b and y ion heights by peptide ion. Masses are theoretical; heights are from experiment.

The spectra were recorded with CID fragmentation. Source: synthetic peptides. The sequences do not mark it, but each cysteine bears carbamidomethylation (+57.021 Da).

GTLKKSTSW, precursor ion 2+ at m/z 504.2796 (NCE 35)
  159.076=16 (b2)
  205.097=38 (y1)
  272.160=2 (b3)
  292.129=36 (y2)
  358.719=1 (b7^2+)
  368.703=7 (y6^2+)
  393.177=32 (y3)
  400.255=4 (b4)
  402.235=23 (b8^2+)
  425.245=100 (y7^2+)
  475.769=10 (y8^2+)
  480.209=12 (y4)
  528.350=10 (b5)
  608.304=52 (y5)
  615.382=8 (b6)
  716.430=21 (b7)
  736.399=55 (y6)
  803.462=41 (b8)
  849.483=18 (y7)

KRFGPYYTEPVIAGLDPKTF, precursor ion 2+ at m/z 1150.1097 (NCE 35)
  395.229=3 (y3)
  432.272=1 (b3)
  489.293=1 (b4)
  492.282=100 (y4)
  579.332=1 (y11^2+)
  586.346=1 (b5)
  607.309=3 (y5)
  620.311=1 (b10^2+)
  643.853=1 (y12^2+)
  669.846=1 (b11^2+)
  694.377=1 (y13^2+)
  720.393=1 (y6)
  726.388=2 (b12^2+)
  749.409=3 (b6)
  761.906=2 (b13^2+)
  775.909=2 (y14^2+)
  777.414=6 (y7)
  790.417=2 (b14^2+)
  846.959=2 (b15^2+)
  848.451=12 (y8)
  857.440=1 (y15^2+)
  905.967=33 (y16^2+)
  912.473=5 (b7)
  934.477=1 (y17^2+)
  952.999=2 (b17^2+)
  961.535=7 (y9)
  1008.012=1 (y18^2+)
  1013.520=3 (b8)
  1017.046=4 (b18^2+)
  1060.604=4 (y10)
  1142.563=16 (b9)
  1157.656=6 (y11)
  1239.616=2 (b10)
  1286.699=2 (y12)
  1338.684=7 (b11)
  1387.747=2 (y13)
  1451.768=12 (b12)
  1522.805=10 (b13)
  1550.810=1 (y14)
  1579.827=3 (b14)
  1692.911=8 (b15)
  1713.873=1 (y15)
  1807.938=95 (b16)
  1810.926=54 (y16)
  1867.948=1 (y17)
  1904.990=1 (b17)

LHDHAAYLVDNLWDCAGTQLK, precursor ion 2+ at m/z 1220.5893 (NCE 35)
  366.177=1 (b3)
  388.255=3 (y3)
  489.303=9 (y4)
  503.236=6 (b4)
  546.325=12 (y5)
  568.280=1 (b10^2+)
  574.273=13 (b5)
  596.295=1 (y10^2+)
  617.362=8 (y6)
  625.302=3 (b11^2+)
  645.310=25 (b6)
  653.316=2 (y11^2+)
  681.844=4 (b12^2+)
  760.364=6 (y13^2+)
  774.883=3 (b13^2+)
  777.392=50 (y7)
  808.374=35 (b7)
  832.397=7 (b14^2+)
  892.419=32 (y8)
  898.438=2 (y15^2+)
  912.412=5 (b15^2+)
  921.458=43 (b8)
  933.956=2 (y16^2+)
  947.931=5 (b16^2+)
  969.475=4 (y17^2+)
  976.441=4 (b17^2+)
  1020.526=70 (b9)
  1026.965=10 (b18^2+)
  1038.004=50 (y18^2+)
  1078.499=42 (y9)
  1090.995=43 (b19^2+)
  1095.518=29 (y19^2+)
  1135.553=96 (b10)
  1147.537=46 (b20^2+)
  1164.047=23 (y20^2+)
  1191.583=34 (y10)
  1249.596=14 (b11)
  1305.626=100 (y11)
  1362.680=45 (b12)
  1420.653=85 (y12)
  1519.721=53 (y13)
  1548.759=33 (b13)
  1632.805=71 (y14)
  1663.786=63 (b14)
  1795.868=44 (y15)
  1823.817=10 (b15)
  1866.906=46 (y16)
  1894.854=17 (b16)
  1937.943=18 (y17)
  1951.876=3 (b17)

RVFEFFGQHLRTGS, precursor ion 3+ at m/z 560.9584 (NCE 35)
  163.071=1 (y2)
  202.126=1 (b3^2+)
  256.177=1 (b2)
  264.119=1 (y3)
  266.648=1 (b4^2+)
  267.156=2 (y5^2+)
  335.685=41 (y6^2+)
  340.182=1 (b5^2+)
  399.714=2 (y7^2+)
  403.245=6 (b3)
  413.716=2 (b6^2+)
  420.220=42 (y4)
  442.227=7 (b7^2+)
  501.759=14 (y9^2+)
  532.288=69 (b4)
  533.304=100 (y5)
  574.785=19 (b9^2+)
  575.294=40 (y10^2+)
  631.327=17 (b10^2+)
  639.815=1 (y11^2+)
  670.363=71 (y6)
  679.356=70 (b5)
  709.378=8 (b11^2+)
  713.349=3 (y12^2+)
  759.902=5 (b12^2+)
  762.883=4 (y13^2+)
  788.413=8 (b13^2+)
  798.422=12 (y7)
  826.425=30 (b6)
  855.443=25 (y8)
  883.446=19 (b7)
  1002.512=4 (y9)
  1011.505=39 (b8)
  1148.564=1 (b9)
  1149.580=1 (y10)
  1261.648=1 (b10)
  1278.623=1 (y11)
  1425.691=1 (y12)

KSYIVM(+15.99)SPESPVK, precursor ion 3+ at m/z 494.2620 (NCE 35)
  147.113=3 (y1)
  172.121=1 (y3^2+)
  190.102=1 (b3^2+)
  216.134=5 (b2)
  246.181=1 (y2)
  280.158=1 (y5^2+)
  296.179=9 (b5^2+)
  328.684=53 (y6^2+)
  343.234=7 (y3)
  369.696=100 (b6^2+)
  372.200=27 (y7^2+)
  379.198=4 (b3)
  413.212=59 (b7^2+)
  430.266=12 (y4)
  445.718=41 (y8^2+)
  461.739=19 (b8^2+)
  492.282=7 (b4)
  495.252=1 (y9^2+)
  526.260=5 (b9^2+)
  551.794=4 (y10^2+)
  559.309=8 (y5)
  569.776=3 (b10^2+)
  591.350=88 (b5)
  618.302=3 (b11^2+)
  633.326=18 (y11^2+)
  656.361=72 (y6)
  667.837=83 (b12^2+)
  676.842=6 (y12^2+)
  738.385=17 (b6)
  743.393=64 (y7)
  825.417=19 (b7)
  890.429=8 (y8)
  922.470=1 (b8)
  989.497=1 (y9)
  1051.513=1 (b9)
  1102.581=1 (y10)
  1138.545=1 (b10)

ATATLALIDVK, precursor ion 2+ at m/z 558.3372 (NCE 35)
  173.092=5 (b2)
  244.129=1 (b3)
  246.181=12 (y2)
  294.192=1 (y5^2+)
  345.177=9 (b4)
  361.208=45 (y3)
  386.252=1 (y7^2+)
  436.776=1 (y8^2+)
  458.261=26 (b5)
  472.295=8 (y9^2+)
  474.292=42 (y4)
  522.819=5 (y10^2+)
  529.298=17 (b6)
  587.376=41 (y5)
  642.382=21 (b7)
  658.413=100 (y6)
  755.466=30 (b8)
  771.497=30 (y7)
  870.493=10 (b9)
  872.545=25 (y8)
  943.582=36 (y9)
  969.562=10 (b10)
  1044.630=1 (y10)

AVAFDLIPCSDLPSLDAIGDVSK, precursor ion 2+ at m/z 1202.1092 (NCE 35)
  448.240=1 (y4)
  504.245=1 (b5)
  505.262=2 (y5)
  551.293=1 (y11^2+)
  617.329=7 (b6)
  618.346=2 (y6)
  689.383=2 (y7)
  730.413=21 (b7)
  788.880=1 (y15^2+)
  804.410=1 (y8)
  827.466=1 (b8)
  837.406=4 (y16^2+)
  893.948=1 (y17^2+)
  917.494=1 (y9)
  987.497=1 (b9)
  1004.526=1 (y10)
  1008.004=1 (y19^2+)
  1074.529=2 (b10)
  1081.538=2 (y20^2+)
  1101.579=13 (y11)
  1117.057=1 (y21^2+)
  1166.591=1 (y22^2+)
  1189.556=1 (b11)
  1214.663=3 (y12)
  1302.640=6 (b12)
  1329.690=1 (y13)
  1399.693=1 (b13)
  1416.722=2 (y14)
  1486.725=1 (b14)
  1576.752=1 (y15)
  1599.809=1 (b15)
  1673.805=100 (y16)
  1714.836=1 (b16)
  1785.873=1 (b17)
  1898.957=2 (b18)
  1899.973=2 (y18)
  1955.978=1 (b19)

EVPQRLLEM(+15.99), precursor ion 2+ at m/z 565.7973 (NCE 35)
  166.053=2 (y1)
  229.118=1 (b2)
  295.096=7 (y2)
  326.171=1 (b3)
  339.186=1 (y5^2+)
  362.211=1 (b6^2+)
  403.215=1 (y6^2+)
  408.180=2 (y3)
  451.742=100 (y7^2+)
  454.230=1 (b4)
  483.274=1 (b8^2+)
  501.276=1 (y8^2+)
  521.264=1 (y4)
  610.331=1 (b5)
  677.365=2 (y5)
  723.415=2 (b6)
  805.424=1 (y6)
  836.499=7 (b7)
  902.476=8 (y7)
  965.541=4 (b8)

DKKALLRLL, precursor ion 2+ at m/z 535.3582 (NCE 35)
  222.134=1 (b4^2+)
  244.129=7 (b2)
  245.186=2 (y2)
  314.231=1 (y5^2+)
  335.218=1 (b6^2+)
  372.224=4 (b3)
  401.287=6 (y3)
  413.269=3 (b7^2+)
  413.797=26 (y7^2+)
  443.261=5 (b4)
  469.811=21 (b8^2+)
  477.845=100 (y8^2+)
  514.371=15 (y4)
  556.345=3 (b5)
  627.455=25 (y5)
  669.429=4 (b6)
  698.492=63 (y6)
  825.531=2 (b7)
  826.587=39 (y7)
  938.615=2 (b8)
  954.682=1 (y8)